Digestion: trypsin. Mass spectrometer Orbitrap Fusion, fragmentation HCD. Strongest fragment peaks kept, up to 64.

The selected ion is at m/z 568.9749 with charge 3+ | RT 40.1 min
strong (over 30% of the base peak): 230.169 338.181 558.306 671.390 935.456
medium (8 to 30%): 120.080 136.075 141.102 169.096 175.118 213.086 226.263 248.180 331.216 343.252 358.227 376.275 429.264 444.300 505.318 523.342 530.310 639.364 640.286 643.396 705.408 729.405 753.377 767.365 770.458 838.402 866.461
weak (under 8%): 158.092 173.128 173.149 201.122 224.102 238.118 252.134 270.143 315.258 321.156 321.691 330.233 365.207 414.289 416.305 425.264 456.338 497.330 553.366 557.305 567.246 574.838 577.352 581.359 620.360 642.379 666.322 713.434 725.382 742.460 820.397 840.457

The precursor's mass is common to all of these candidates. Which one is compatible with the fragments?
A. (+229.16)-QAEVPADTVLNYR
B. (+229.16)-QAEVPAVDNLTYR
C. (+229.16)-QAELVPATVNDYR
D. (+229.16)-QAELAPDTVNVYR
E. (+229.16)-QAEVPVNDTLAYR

C
Matching b and y ions: 5 for A, 5 for B, 12 for C, 6 for D and 5 for E.

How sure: firm, 99%
Annotation:
m/z 175.118: y1
m/z 338.181: y2
m/z 567.246: y4
m/z 666.322: y5
m/z 767.365: y6
m/z 838.402: y7
m/z 935.456: y8
m/z 358.227: b1
m/z 429.264: b2
m/z 558.306: b3
m/z 671.390: b4
m/z 770.458: b5
m/z 158.092: y1-17
m/z 321.156: y2-17
m/z 820.397: y7-18
m/z 330.233: a1
m/z 530.310: a3
m/z 643.396: a4
m/z 742.460: a5
m/z 141.102: internal PA-28
m/z 169.096: internal PA
m/z 173.128: internal TV-28
m/z 201.122: internal TV
m/z 252.134: internal PAT-18
m/z 270.143: internal PAT
m/z 136.075: immonium Y
m/z 230.169: tag ion